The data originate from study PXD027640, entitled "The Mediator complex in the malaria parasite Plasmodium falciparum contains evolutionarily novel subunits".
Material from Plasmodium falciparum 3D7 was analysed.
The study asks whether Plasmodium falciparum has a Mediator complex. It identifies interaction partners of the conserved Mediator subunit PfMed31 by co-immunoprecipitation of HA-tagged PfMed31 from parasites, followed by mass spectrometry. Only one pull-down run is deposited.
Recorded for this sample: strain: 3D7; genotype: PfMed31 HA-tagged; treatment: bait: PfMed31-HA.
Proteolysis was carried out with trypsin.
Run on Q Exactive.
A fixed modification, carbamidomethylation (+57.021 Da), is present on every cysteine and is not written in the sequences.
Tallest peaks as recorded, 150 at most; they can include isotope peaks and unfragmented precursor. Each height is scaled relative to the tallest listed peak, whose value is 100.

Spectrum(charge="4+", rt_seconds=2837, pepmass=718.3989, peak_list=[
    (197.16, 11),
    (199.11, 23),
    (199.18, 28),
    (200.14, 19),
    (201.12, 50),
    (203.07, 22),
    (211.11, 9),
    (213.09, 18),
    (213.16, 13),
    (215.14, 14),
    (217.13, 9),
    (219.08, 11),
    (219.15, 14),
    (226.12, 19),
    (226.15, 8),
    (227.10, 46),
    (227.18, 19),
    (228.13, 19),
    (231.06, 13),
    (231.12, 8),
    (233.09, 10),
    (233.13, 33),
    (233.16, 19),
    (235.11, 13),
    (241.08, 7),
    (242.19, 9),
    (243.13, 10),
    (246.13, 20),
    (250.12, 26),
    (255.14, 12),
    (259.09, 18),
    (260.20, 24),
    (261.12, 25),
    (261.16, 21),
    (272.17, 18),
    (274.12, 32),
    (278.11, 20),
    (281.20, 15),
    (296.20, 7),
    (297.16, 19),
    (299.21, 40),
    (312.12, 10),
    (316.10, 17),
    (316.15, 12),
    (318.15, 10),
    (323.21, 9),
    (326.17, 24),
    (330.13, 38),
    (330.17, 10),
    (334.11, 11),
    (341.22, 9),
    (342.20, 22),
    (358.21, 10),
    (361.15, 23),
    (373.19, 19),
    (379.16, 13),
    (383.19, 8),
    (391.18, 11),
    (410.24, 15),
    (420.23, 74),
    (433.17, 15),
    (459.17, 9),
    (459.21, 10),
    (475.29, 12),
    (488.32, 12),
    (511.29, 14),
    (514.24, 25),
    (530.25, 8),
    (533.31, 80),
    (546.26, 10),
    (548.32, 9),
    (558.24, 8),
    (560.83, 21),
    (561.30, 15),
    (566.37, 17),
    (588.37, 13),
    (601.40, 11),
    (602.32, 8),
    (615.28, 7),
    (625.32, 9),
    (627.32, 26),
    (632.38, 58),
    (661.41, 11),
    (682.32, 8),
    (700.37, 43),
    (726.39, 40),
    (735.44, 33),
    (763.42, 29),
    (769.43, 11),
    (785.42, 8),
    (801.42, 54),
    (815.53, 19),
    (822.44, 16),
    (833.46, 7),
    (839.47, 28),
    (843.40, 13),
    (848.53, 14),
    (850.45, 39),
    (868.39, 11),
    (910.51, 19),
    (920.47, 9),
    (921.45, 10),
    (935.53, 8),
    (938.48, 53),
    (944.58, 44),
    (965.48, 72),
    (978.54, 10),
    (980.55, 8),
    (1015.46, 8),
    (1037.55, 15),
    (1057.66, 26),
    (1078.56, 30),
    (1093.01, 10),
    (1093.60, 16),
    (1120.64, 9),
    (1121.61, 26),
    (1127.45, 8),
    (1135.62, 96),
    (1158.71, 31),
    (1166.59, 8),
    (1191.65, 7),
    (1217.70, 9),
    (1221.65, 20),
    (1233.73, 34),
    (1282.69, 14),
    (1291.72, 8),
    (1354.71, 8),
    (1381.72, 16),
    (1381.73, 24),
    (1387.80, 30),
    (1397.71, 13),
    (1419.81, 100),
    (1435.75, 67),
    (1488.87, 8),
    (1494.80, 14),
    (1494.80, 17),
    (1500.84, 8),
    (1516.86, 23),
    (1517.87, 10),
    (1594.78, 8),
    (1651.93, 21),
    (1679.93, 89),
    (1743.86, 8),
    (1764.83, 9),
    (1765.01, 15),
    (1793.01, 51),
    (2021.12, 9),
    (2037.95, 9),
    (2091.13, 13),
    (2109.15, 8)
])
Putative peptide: KGIPDKLRPDIWPYLLDSMVLCLK
Confidence: firm, 99%
Formula: C133H216N32O34S2; Error: +2.3 ppm; Protein: GTPase-activating protein, putative (PF3D7_1114200, Q8IIL9); Taxon: Plasmodium falciparum; Neutral mass: 2869.566 Da
What each peak is: 242.19 y2-H2O, 260.20 y2, 281.20 b3-H2O, 299.21 b3, 316.10 DSM-H2O internal, 316.15 LDS internal, 318.15 SMV internal, 326.17 IPD internal, 334.11 DSM internal, 342.20 LLD internal, 373.19 VLC internal, 383.19 GIPD internal, 420.23 y3, 433.17 DSMV internal, 511.29 b5, 533.31 y4, 560.83 b10++, 602.32 PYLLD internal, 632.38 y5, 726.39 y12++, 735.44 b7-NH3, 763.42 y6, 850.45 y7, 965.48 y8, 1078.56 y9, 1120.64 b10, 1191.65 y10, 1233.73 b11, 1354.71 y11, 1419.81 b12, 1488.87 a13, 1516.86 b13, 1517.87 b13 M+1, 1651.93 a14, 1679.93 b14, 1765.01 a15, 1793.01 b15, 2021.12 b17, 2091.13 b18-NH3